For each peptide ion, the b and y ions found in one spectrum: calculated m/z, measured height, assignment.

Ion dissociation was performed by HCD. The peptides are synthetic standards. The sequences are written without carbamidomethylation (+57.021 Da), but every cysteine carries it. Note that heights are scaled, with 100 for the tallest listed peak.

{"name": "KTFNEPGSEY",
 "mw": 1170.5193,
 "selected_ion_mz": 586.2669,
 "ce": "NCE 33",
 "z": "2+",
 "mz": [182.0812, 230.1499, 311.1237, 552.2300, 620.3038, 717.3566, 774.3781, 861.4101, 990.4527],
 "rel": [100, 62, 3, 28, 28, 14, 10, 14, 17],
 "ion": ["y1", "b2", "y2", "y5", "b5", "b6", "b7", "b8", "b9"]}

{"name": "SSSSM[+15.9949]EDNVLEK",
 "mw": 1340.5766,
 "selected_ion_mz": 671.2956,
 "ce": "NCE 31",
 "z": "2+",
 "mz": [147.1128, 175.0713, 262.1034, 276.1554, 349.1354, 389.2395, 488.3079, 496.1708, 497.2315, 540.7475, 584.2635, 602.3508, 625.2134, 627.7795, 717.3777, 740.2404, 846.4203, 854.2833, 993.4557, 1066.4358, 1080.4878, 1167.5198],
 "rel": [39, 42, 4, 44, 3, 59, 13, 1, 32, 29, 15, 28, 1, 7, 49, 1, 100, 4, 46, 1, 41, 26],
 "ion": ["y1", "b2", "b3", "y2", "b4", "y3", "y4", "b5", "y8(2+)", "y9(2+)", "y10(2+)", "y5", "b6", "y11(2+)", "y6", "b7", "y7", "b8", "y8", "b10", "y9", "y10"]}

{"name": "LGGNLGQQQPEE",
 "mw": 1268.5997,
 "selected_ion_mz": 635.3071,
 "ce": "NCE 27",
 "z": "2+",
 "mz": [148.0604, 277.1030, 342.1772, 374.1558, 455.2613, 502.2144, 640.3413, 768.3999, 815.3530, 896.4584],
 "rel": [21, 6, 10, 100, 10, 7, 6, 9, 5, 33],
 "ion": ["y1", "y2", "b4", "y3", "b5", "y4", "b7", "b8", "y7", "b9"]}

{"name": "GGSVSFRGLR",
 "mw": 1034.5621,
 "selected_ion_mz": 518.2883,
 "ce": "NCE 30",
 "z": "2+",
 "mz": [115.0502, 175.1190, 202.0822, 288.2030, 301.1506, 345.2245, 368.2166, 417.7509, 461.2669, 489.7776, 691.3522, 735.4260, 748.3737, 861.4577],
 "rel": [4, 100, 39, 47, 5, 28, 5, 14, 12, 4, 18, 11, 5, 61],
 "ion": ["b2", "y1", "b3", "y2", "b4", "y3", "y6(2+)", "y7(2+)", "y8(2+)", "y9(2+)", "b7", "y6", "b8", "b9"]}

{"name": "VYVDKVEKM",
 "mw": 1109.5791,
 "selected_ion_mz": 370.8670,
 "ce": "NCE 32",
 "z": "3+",
 "mz": [150.0583, 263.1390, 278.1533, 317.6833, 375.1967, 407.1959, 424.7310, 506.2643, 605.3293, 634.3593, 749.3862, 848.4546],
 "rel": [78, 45, 92, 13, 28, 62, 25, 80, 28, 49, 100, 28],
 "ion": ["y1", "b2", "y2", "y5(2+)", "y6(2+)", "y3", "y7(2+)", "y4", "b5", "y5", "y6", "y7"]}